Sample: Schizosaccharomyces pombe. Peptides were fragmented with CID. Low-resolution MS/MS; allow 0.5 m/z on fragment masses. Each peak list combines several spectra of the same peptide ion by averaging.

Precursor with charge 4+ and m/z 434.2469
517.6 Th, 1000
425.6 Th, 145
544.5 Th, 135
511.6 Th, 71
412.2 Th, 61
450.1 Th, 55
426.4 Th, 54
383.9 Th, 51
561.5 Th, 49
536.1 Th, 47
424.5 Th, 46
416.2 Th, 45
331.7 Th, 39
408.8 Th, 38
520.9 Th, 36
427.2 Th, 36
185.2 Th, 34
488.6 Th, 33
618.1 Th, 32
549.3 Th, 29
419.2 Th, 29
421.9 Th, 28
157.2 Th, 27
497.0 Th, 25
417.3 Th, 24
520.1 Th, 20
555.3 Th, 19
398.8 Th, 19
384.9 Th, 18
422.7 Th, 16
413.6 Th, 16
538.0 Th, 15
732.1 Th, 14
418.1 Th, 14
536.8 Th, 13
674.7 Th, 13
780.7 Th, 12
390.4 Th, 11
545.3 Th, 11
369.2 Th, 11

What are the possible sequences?
1. ALSDLIESHLNRPLR [99%]

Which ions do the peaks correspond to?
y8++ (497.0) | y9++ (561.5) | y10++ (618.1) | y13+++ (517.6) | b2 (185.2)

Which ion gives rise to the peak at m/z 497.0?
m/z 497.0 is assigned as y8++, that is, the last 8 residues (SHLNRPLR), charge 2+.